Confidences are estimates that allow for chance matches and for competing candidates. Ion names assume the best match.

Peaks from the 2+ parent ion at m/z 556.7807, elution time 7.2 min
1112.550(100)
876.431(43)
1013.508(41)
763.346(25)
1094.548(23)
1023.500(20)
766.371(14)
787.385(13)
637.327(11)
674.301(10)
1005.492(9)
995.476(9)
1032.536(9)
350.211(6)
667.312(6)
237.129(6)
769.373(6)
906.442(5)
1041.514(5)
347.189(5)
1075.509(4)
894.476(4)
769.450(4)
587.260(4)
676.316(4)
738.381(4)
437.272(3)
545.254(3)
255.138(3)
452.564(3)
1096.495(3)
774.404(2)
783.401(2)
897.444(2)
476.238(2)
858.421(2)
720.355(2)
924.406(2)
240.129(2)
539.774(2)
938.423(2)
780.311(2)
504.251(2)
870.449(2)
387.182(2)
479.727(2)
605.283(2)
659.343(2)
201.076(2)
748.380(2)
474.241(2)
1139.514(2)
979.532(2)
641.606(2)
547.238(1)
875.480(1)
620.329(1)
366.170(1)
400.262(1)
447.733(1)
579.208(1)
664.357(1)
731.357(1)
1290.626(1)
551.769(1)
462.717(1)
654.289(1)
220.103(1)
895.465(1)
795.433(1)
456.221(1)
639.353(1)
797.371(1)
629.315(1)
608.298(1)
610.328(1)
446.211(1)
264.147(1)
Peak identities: 347.19 y3+ +KEA; 476.24 y4+ +E; 605.28 y5+ +E; 676.32 y6+ +A; 763.35 y7+ +S; 876.43 y8+ +L; 1013.51 y9+ +H; 637.33 b6+; 766.37 b7+ +E; 894.48 b8+ +K; 447.73 b8++; 1023.50 b9+ +E; 587.26 y5-H2O+; 858.42 y8-H2O+; 995.48 y9-H2O+; 1005.49 b9-H2O+; 738.38 a7+; 1112.55 parent+
Likeliest peptide: VHLSAEEKEA
Confidence: secure
Close rivals: none in contention
Modified residues: none
Elemental formula: C47H77N13O18
Calculated monoisotopic mass: 1111.5510 Da
Precursor error: -3.7 ppm
Share of listed intensity explained: 63%
Bonds covered: 9 of 9
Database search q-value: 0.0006
Specificity: one end was not made by the enzyme
Order not shown by the fragments: none

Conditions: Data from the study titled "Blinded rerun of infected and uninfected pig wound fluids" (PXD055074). The origin of the sample is Sus scrofa domesticus. Conditions of this sample: material: wound fluid from dressing; time: 24 hours post infection (day 1); extract: endogenous peptides (30 kDa filtrate). The proteins had been digested by trypsin. Source instrument: timsTOF HT.